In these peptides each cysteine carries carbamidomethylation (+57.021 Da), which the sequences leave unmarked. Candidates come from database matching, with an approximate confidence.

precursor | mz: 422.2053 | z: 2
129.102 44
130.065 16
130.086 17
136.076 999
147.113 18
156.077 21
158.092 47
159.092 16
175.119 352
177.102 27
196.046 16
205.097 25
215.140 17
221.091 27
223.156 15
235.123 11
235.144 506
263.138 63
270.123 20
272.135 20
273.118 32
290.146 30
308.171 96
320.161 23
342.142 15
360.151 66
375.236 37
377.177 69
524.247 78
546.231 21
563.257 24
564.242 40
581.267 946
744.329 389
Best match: VYGFSDR - near certain
Mods: none | Calculated mass: 842.3923 Da | Precursor error: +4.5 ppm | Cleavages seen: 6 of 6 | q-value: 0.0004 | Protein match: Beta-crystallin B1 (CRYBB1, P53674) | Cleavage: one end was not made by the enzyme | Residues whose order the peaks leave open: none
Labelled peaks: 175.12 y1 +R, 290.15 y2 +D, 377.18 y3 +S, 524.25 y4 +F, 581.27 y5 +G, 744.33 y6 +Y, 263.14 b2 +VY, 320.16 b3 +G, 158.09 y1-NH3, 272.14 y2-H2O, 273.12 y2-NH3, 360.15 y3-NH3, 563.26 y5-H2O, 564.24 y5-NH3, 235.14 a2, 177.10 int(GF-CO), 205.10 int(GF), 221.09 int(YG), 136.08 imm Y

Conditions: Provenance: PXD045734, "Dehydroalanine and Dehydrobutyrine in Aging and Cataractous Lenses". Sample source (organism): Homo sapiens. Experimental condition: material: lens fiber cells; extract: urea-insoluble fraction; lens region: inner nucleus. The sample was digested using trypsin. The instrument was Q Exactive, and the fragmentation method was HCD.